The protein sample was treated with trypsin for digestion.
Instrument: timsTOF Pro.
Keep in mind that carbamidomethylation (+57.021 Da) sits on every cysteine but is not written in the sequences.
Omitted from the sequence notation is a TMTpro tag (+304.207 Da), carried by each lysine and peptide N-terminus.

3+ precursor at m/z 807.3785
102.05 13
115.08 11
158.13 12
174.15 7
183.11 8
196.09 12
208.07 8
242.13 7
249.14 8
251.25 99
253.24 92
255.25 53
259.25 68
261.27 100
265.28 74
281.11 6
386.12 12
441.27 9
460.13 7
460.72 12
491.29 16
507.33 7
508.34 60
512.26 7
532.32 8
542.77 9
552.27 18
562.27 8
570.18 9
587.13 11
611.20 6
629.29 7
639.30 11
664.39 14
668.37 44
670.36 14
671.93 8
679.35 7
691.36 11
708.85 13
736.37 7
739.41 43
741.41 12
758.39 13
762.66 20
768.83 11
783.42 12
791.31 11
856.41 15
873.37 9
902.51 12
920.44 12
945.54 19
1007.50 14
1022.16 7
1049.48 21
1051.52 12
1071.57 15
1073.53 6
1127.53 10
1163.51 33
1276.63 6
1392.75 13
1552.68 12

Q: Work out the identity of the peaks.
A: y2 (508.34) | y3 (668.37) | y4 (739.41) | b1 (491.29) | b5 (920.44) | b6 (1049.48) | imm. E (102.05)

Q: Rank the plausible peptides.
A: WAEDNEVQNCMACGK (0.99)

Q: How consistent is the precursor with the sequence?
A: Taking 807.3811 as the calculated m/z, the error equals -3.3 ppm.